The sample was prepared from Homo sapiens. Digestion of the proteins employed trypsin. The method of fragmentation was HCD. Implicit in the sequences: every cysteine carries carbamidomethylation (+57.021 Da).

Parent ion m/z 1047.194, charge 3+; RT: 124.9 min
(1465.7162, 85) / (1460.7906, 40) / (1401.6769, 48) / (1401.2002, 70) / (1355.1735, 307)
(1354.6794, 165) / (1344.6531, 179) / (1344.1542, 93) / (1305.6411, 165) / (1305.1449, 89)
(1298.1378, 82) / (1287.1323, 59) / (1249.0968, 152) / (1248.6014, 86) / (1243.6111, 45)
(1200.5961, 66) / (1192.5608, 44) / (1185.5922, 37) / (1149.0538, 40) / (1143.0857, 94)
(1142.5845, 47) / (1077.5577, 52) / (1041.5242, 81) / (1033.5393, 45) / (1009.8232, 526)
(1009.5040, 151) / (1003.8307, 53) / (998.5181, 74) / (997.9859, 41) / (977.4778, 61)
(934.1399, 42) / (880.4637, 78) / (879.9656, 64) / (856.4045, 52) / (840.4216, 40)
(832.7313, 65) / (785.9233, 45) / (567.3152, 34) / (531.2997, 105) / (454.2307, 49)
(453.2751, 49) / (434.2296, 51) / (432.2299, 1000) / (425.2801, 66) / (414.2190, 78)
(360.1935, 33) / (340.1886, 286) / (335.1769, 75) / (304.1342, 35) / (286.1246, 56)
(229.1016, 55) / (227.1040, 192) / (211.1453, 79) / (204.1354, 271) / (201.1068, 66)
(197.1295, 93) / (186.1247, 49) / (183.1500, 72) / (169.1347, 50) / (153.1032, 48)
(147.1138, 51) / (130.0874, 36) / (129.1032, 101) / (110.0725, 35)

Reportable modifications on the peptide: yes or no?
No, none.

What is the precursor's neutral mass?
Take the m/z, subtract 1.00728, multiply what remains by 3, and you get 3138.560 Da.

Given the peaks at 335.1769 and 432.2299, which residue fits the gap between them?
The match is proline (P): gap 97.0530, residue mass 97.0528.

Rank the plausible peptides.
IPEINSSDMSAHVTSPSGRVTEAEIVPMGK, probability 0.99

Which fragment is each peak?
{"y1 +K": 147.1138, "y2 +G": 204.1354, "y3 +M": 335.1769, "y4 +P": 432.2299, "y5 +V": 531.2997, "y15(2+)": 785.9233, "y17(2+) +TS": 879.9656, "y20(2+) +AHV": 1033.5393, "y22(2+) +MS": 1142.5845, "y24(2+) +SD": 1243.6111, "y25(2+) +S": 1287.1323, "y26(2+) +N": 1344.1542, "y29(3+) +PEI": 1009.5040, "b2 +IP": 211.1453, "b3 +E": 340.1886, "b4 +I": 453.2751, "b5 +N": 567.3152, "b8 +SSD": 856.4045, "b24(2+)": 1248.6014, "b25(2+) +I": 1305.1449, "b26(2+) +V": 1354.6794, "y1-18": 129.1032, "y1-17": 130.0874, "y2-18": 186.1247, "y8-17(2+)": 414.2190, "a2": 183.1500, "a4": 425.2801, "prec-17(3+)": 1041.5242, "int(VP-28)": 169.1347, "int(VP)": 197.1295, "int(PM-28)": 201.1068, "int(PE)": 227.1040, "int(PM)": 229.1016, "int(PMG)": 286.1246, "int(PEIN)": 454.2307, "imm H": 110.0725, "y17(2+) isotope": 880.4637, "y22(2+) isotope": 1143.0857, "b24(2+) isotope": 1249.0968, "b25(2+) isotope": 1305.6411, "y26(2+) isotope": 1344.6531, "b26(2+) isotope": 1355.1735}